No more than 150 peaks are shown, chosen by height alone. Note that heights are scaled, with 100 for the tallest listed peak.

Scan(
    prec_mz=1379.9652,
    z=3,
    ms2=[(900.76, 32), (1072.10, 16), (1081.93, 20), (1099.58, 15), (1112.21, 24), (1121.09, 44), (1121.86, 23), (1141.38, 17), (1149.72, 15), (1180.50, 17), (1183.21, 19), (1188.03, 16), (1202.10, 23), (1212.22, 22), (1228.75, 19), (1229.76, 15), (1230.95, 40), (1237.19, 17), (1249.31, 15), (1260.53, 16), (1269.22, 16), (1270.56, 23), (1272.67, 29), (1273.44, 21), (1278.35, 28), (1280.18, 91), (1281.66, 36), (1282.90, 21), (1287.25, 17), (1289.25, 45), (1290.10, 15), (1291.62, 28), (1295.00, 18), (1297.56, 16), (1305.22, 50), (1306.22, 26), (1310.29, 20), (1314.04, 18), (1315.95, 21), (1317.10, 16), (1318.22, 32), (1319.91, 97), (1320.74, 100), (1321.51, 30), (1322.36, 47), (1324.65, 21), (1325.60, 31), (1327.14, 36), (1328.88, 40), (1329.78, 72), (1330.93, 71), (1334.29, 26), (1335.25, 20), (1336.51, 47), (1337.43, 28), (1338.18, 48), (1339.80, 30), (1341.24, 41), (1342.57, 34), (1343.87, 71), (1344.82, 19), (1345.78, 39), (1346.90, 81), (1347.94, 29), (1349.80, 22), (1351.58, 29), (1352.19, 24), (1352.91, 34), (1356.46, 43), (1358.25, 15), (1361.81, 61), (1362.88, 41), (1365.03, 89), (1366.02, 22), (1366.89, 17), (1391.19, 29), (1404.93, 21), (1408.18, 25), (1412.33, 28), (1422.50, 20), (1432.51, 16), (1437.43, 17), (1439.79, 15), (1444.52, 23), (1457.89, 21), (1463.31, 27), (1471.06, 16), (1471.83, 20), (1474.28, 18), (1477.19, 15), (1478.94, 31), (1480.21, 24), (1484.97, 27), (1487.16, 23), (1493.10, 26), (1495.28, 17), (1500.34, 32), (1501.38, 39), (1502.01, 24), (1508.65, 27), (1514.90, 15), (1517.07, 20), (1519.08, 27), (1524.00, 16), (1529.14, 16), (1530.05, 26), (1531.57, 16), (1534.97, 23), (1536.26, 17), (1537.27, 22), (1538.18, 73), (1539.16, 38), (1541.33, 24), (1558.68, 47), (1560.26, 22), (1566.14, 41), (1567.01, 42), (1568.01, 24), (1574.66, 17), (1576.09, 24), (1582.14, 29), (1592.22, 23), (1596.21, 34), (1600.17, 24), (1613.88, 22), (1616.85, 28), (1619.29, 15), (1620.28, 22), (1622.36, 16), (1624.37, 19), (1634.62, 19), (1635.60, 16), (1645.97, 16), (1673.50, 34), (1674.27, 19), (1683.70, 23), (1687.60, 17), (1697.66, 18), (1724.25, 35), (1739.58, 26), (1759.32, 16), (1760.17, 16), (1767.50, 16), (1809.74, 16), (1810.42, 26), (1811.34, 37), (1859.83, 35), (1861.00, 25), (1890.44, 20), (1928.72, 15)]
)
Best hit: SAIM(ox)TTATTQDDEKEGILDYDGSLSN(deam)PFGYGAGQIDPSR
Conf.: 30%
Neutral mass: 4136.874 Da
Marked peaks:
y28^2+: 1501.38
b29^2+: 1538.18
y29^2+: 1558.68
y31^2+: 1673.50
b32^2+: 1683.70
y32^2+: 1724.25
y33^2+: 1759.32
b36^2+: 1890.44

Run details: Biological source: Selaginella moellendorffii. Recorded for this sample: run type: fraction series; material: green tissue; extract: native protein extract, size exclusion chromatography; fraction: SEC fraction 23. Enzyme: trypsin. The mass spectrometer was Orbitrap Fusion Lumos. MS2 resolution: low (0.5 m/z tolerance).